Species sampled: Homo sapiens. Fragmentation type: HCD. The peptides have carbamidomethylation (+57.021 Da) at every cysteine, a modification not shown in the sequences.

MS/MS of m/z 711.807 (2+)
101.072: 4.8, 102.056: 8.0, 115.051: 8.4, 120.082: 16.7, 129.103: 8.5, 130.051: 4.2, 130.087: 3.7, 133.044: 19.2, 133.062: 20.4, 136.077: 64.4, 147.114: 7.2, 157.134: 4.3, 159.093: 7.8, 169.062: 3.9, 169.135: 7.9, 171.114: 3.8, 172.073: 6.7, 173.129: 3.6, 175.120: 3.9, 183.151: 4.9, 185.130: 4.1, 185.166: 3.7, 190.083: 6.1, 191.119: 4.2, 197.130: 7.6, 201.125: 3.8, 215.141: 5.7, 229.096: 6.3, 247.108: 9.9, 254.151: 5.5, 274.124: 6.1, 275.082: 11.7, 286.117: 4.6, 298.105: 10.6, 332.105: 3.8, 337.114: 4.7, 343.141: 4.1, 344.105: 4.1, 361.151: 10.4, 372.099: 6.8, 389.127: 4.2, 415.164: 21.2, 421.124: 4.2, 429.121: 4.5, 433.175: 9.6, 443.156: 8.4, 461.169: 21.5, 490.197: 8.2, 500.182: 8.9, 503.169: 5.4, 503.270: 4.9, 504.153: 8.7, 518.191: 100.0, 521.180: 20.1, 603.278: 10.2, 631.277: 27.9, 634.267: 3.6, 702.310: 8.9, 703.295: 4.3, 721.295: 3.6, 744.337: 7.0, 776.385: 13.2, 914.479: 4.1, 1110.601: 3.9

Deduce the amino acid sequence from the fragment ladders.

The precursor is at m/z 711.807, its charge is 2+, and its neutral mass is 1421.599 Da.

We read the y series from the C-terminus, starting from water plus a proton (19.018):
y? 133.062: +114.044 = maybe N, or G + G
y? 190.083: +57.021 = G
y? 247.108: +57.025 = G
y? 361.151: +114.043 = N
y? 521.180: +160.029 = C(+57.02)
y? 634.267: +113.087 = L/I
y? 721.295: +87.028 = S
The last y ion falls 701.31 short of MH+, which corresponds to an unassigned stretch

b series, reading in from the N-terminus, initial value a proton (1.007):
b? 169.062: +168.055 = an unassigned stretch
b? 298.105: +129.043 = E
b? 461.169: +163.064 = Y
b? 518.191: +57.022 = G
b? 631.277: +113.086 = L/I
b? 702.310: +71.033 = A

Result: {168.055}EYGLASLCNGG{114.044}, incomplete where a mass is shown. I and L are not distinguished.

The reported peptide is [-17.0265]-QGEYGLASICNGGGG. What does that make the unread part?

- [-17.0265]-QG: calculated 168.053, observed 168.055
- GG: calculated 114.043, observed 114.044
The whole peptide comes to 1421.588 Da, against 1421.599 measured.

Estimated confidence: high, 99%
Assignments: Q immonium at 101.072, E immonium at 102.056, y2-H2O at 115.051, C(cam) immonium at 133.044, y2 at 133.062, Y immonium at 136.077, int(LA-CO) at 157.134, b2 at 169.062, int(GL) at 171.114, y3-H2O at 172.073, int(SI-CO) at 173.129, int(LA) at 185.130, y3 at 190.083, int(SI) at 201.125, y4-H2O at 229.096, y4 at 247.108, int(IC) at 274.124, int(CN) at 275.082, int(NGGG) at 286.117, b3 at 298.105, int(CNG) at 332.105, y5 at 361.151, int(CNGG) at 389.127, a4 at 433.175, b4-H2O at 443.156, b4 at 461.169, a5 at 490.197, b5-H2O at 500.182, y6-NH3 at 504.153, b5 at 518.191, y6 at 521.180, a6 at 603.278, b6 at 631.277, y7 at 634.267, b7 at 702.310, p-NH3++ at 703.295, y8 at 721.295